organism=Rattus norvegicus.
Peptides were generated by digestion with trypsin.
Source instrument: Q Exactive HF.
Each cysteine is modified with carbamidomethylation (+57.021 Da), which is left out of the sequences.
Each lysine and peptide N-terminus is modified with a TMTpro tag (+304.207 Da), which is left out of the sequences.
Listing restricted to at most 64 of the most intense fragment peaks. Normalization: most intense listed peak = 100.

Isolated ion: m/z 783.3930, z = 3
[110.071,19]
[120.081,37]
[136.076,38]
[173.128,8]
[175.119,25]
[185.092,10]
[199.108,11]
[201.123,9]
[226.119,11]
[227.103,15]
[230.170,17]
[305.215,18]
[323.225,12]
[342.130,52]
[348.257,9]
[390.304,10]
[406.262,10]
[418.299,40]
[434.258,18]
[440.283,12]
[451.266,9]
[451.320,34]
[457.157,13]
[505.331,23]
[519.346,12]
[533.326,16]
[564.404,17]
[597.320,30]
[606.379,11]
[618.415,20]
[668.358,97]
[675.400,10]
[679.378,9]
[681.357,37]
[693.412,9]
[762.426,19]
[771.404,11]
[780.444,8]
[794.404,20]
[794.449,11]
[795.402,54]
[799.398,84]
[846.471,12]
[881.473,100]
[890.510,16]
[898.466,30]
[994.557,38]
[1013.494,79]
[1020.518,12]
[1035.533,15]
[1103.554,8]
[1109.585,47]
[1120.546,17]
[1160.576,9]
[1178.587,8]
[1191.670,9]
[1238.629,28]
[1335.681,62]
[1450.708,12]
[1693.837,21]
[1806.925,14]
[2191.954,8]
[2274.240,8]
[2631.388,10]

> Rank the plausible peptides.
{"EYAMVDPEDISITELYR": "99%"}

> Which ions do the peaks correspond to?
881.47: y7, 668.36: b3, 799.40: b4, 1013.49: b6, 1335.68: y11, 342.13: internal-DPE, 1109.59: y9, 136.08: imm(Y), 994.56: y8, 681.36: y5, 898.47: b5, 597.32: b2, 1238.63: y10, 175.12: y1, 434.26: b1, 305.22: intact tag, 227.10: internal-PE, 457.16: internal-DPED, 1450.71: y12, 199.11: internal-PE-CO, 794.45: y6, 771.40: a4, 406.26: a1, 201.12: internal-IS, 451.27: y3, 173.13: internal-IS-CO

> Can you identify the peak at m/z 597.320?
Peak m/z 597.320 -> b2: the first 2 residues (EY), charge 1+.

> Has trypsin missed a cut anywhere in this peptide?
None were missed.